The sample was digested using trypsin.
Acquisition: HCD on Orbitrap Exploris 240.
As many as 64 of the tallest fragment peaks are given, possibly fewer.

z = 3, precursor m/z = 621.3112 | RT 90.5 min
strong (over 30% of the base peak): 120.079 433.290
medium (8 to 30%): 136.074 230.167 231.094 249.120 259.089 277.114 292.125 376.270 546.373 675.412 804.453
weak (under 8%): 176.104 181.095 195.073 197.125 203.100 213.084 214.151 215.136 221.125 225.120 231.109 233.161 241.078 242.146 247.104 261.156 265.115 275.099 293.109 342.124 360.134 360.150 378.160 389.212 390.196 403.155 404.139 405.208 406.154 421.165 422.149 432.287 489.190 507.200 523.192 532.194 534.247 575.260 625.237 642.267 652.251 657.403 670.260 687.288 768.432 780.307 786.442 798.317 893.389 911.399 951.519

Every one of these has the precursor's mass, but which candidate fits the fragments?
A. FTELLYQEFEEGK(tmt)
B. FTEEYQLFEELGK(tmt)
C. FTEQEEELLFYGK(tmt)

Pick B, FTEEYQLFEELGK(tmt). Count of matched b and y ions: 4 for A, 12 for B and 4 for C.

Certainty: secure
Ions assigned: 376.27 (y1) | 433.29 (y2) | 546.37 (y3) | 675.41 (y4) | 804.45 (y5) | 951.52 (y6) | 249.12 (b2) | 378.16 (b3) | 507.20 (b4) | 670.26 (b5) | 798.32 (b6) | 911.40 (b7) | 657.40 (y4-H2O) | 786.44 (y5-H2O) | 231.11 (b2-H2O) | 360.15 (b3-H2O) | 489.19 (b4-H2O) | 652.25 (b5-H2O) | 780.31 (b6-H2O) | 893.39 (b7-H2O) | 221.13 (a2) | 642.27 (a5) | 203.10 (internal TE-CO) | 213.08 (internal TE-H2O) | 214.15 (internal QL-CO) | 231.09 (internal TE) | 233.16 (internal LF-CO) | 241.08 (internal EE-H2O) | 242.15 (internal QL) | 259.09 (internal EE) | 261.16 (internal LF) | 265.12 (internal EY-CO) | 275.10 (internal EY-H2O) | 277.11 (internal FE) | 292.13 (internal YQ) | 293.11 (internal EY) | 342.12 (internal TEE-H2O) | 360.13 (internal TEE) | 389.21 (internal QLF) | 390.20 (internal LFE) | 403.16 (internal EYQ-H2O) | 404.14 (internal EEY-H2O) | 405.21 (internal YQL) | 406.15 (internal FEE) | 421.17 (internal EYQ) | 422.15 (internal EEY) | 523.19 (internal TEEY) | 534.25 (internal EYQL) | 120.08 (F immonium) | 136.07 (Y immonium) | 230.17 (intact tag)